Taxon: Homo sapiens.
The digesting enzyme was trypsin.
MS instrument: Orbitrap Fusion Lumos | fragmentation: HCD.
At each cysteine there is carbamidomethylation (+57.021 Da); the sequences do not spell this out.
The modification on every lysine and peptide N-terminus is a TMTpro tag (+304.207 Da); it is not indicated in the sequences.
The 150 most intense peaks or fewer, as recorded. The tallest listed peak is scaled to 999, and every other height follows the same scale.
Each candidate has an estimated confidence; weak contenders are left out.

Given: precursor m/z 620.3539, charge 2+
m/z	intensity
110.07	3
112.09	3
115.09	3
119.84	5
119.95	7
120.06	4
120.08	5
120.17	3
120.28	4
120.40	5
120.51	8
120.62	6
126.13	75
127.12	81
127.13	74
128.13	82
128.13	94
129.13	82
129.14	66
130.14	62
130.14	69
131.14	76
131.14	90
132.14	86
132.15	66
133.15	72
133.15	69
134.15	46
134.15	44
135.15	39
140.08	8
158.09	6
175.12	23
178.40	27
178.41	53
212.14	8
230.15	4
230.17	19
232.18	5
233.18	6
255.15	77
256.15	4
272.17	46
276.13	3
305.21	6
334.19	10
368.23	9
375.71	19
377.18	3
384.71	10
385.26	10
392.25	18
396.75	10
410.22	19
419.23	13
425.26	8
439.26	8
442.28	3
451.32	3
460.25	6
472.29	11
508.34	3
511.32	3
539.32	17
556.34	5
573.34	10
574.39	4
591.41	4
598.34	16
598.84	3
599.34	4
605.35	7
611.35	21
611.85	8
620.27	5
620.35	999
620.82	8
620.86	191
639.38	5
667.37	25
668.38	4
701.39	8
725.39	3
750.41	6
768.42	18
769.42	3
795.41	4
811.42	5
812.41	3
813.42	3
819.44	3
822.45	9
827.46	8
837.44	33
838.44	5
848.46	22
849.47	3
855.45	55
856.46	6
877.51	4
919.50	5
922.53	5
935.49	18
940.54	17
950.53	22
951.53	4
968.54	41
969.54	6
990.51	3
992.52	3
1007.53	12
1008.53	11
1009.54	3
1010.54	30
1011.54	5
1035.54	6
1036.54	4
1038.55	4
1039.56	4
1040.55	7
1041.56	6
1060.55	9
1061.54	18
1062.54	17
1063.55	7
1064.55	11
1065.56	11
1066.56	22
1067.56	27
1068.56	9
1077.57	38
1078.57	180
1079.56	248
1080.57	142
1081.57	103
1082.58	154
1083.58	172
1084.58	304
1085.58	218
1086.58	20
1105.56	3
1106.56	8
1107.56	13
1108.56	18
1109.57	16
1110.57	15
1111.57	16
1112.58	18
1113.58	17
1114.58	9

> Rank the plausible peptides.
  SFQTSLPR - 99%

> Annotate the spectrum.
y1 175.12; y2 272.17; y3 385.26; y4 472.29; y5 573.34; y6 701.39; y7 848.46; b1 392.25; b2 539.32; b3 667.37; b4 768.42; b5 855.45; b6 968.54; y1-NH3 158.09; y2-NH3 255.15; y3-NH3 368.23; b4-H2O 750.41; b5-H2O 837.44; b6-H2O 950.53; a2 511.32; a3 639.38; a5 827.46; a6 940.54; parent-H2O++ 611.35; parent++ 620.35; internal-FQT 377.18; immonium R-NH3 112.09; immonium F 120.08; cleaved tag 305.21; reporter ion 126.13; reporter ion 127.12; reporter ion 127.13; reporter ion 128.13; reporter ion 128.13; reporter ion 129.13; reporter ion 129.14; reporter ion 130.14; reporter ion 130.14; reporter ion 131.14; reporter ion 131.14; reporter ion 132.14; reporter ion 132.15; reporter ion 133.15; reporter ion 133.15; reporter ion 134.15; reporter ion 134.15; reporter ion 135.15; y2-NH3 isotope 256.15; parent-H2O++ isotope 611.85; parent++ isotope 620.86; b3 isotope 668.38; b4 isotope 769.42; b5-H2O isotope 838.44; y7 isotope 849.47; b5 isotope 856.46; b6-H2O isotope 951.53; b6 isotope 969.54